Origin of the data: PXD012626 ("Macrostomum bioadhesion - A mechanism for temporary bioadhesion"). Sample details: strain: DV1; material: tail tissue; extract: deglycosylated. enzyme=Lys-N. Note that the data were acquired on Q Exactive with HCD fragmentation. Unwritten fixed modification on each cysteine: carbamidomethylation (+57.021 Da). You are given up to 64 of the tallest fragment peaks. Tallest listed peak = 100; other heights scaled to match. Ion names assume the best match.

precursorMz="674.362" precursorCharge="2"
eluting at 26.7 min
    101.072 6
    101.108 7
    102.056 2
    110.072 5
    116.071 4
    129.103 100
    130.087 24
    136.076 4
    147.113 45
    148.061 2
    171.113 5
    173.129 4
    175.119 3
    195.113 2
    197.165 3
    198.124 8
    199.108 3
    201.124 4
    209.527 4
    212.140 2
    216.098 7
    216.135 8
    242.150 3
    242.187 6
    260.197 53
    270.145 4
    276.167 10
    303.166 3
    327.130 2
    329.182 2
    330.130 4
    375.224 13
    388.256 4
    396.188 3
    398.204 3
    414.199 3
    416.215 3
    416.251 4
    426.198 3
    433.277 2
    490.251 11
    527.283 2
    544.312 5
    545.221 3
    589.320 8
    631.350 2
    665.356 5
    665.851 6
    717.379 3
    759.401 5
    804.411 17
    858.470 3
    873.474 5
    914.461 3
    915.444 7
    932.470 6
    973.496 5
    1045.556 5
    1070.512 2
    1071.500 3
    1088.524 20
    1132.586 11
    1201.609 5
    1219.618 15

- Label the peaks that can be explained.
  [(101.072, "immonium Q"), (101.108, "a1"), (129.103, "y1-18"), (130.087, "y1-17"), (147.113, "y1"), (173.129, "SL-28 internal"), (198.124, "b2-18"), (199.108, "b2-17"), (201.124, "SL internal"), (216.098, "QS internal"), (216.135, "b2"), (242.150, "LQ internal"), (242.187, "y2-18"), (260.197, "y2"), (303.166, "b3"), (329.182, "SLQ internal"), (330.130, "VDD internal"), (375.224, "y3"), (388.256, "a4"), (416.215, "SSLQ internal"), (416.251, "b4"), (490.251, "y4"), (527.283, "b5-17"), (544.312, "b5"), (589.320, "y5"), (665.356, "precursor-18(2+)"), (665.851, "precursor-17(2+)"), (717.379, "y6"), (759.401, "b7"), (804.411, "y7"), (858.470, "b8"), (914.461, "y8-18"), (915.444, "y8-17"), (932.470, "y8"), (973.496, "b9"), (1045.556, "y9"), (1070.512, "b10-18"), (1071.500, "b10-17"), (1088.524, "b10"), (1132.586, "y10"), (1201.609, "b11"), (1219.618, "y11")]

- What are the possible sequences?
  KSSLQSQVDDLK, probability 99%